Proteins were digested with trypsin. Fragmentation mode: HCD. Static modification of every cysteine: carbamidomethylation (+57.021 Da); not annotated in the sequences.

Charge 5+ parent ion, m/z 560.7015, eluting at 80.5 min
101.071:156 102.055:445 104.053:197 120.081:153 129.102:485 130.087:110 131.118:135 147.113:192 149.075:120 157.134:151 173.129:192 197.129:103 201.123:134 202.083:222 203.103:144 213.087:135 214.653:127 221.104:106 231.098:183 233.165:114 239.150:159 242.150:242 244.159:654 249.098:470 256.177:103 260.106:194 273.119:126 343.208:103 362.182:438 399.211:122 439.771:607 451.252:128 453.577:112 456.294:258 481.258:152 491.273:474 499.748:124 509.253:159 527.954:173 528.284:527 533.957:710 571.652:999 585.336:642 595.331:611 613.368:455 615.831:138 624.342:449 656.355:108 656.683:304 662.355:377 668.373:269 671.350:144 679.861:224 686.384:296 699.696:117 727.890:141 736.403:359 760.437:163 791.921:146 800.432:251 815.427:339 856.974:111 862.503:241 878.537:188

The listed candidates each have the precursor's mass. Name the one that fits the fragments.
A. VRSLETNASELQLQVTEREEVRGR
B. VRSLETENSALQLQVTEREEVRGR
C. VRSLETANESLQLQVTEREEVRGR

Chosen: B (VRSLETENSALQLQVTEREEVRGR).

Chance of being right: 99%
Peak assignments:
101.07	Q immonium
102.06	E immonium
120.08	b2-17(2+)
130.09	y3(3+)
173.13	internal SL-28
201.12	internal SL
202.08	internal NS
203.10	internal ET-28
213.09	internal ET-18
231.10	internal ET
239.15	b2-17
242.15	internal LQ
244.16	y4(2+)
256.18	b2
273.12	internal NSA
343.21	b3
399.21	b7-18(2+)
451.25	y7(2+)
453.58	y11(3+)
456.29	b4
491.27	y12(3+)
499.75	b9-18(2+)
533.96	y13(3+)
571.65	y14(3+)
585.34	b5
595.33	y15(3+)
615.83	y10(2+)
624.34	y16(3+)
662.36	y17(3+)
668.37	b6-18
671.35	y11-17(2+)
679.86	y11(2+)
686.38	b6
727.89	y12-17(2+)
736.40	y12(2+)
791.92	y13-17(2+)
800.43	y13(2+)
815.43	b7
856.97	y14(2+)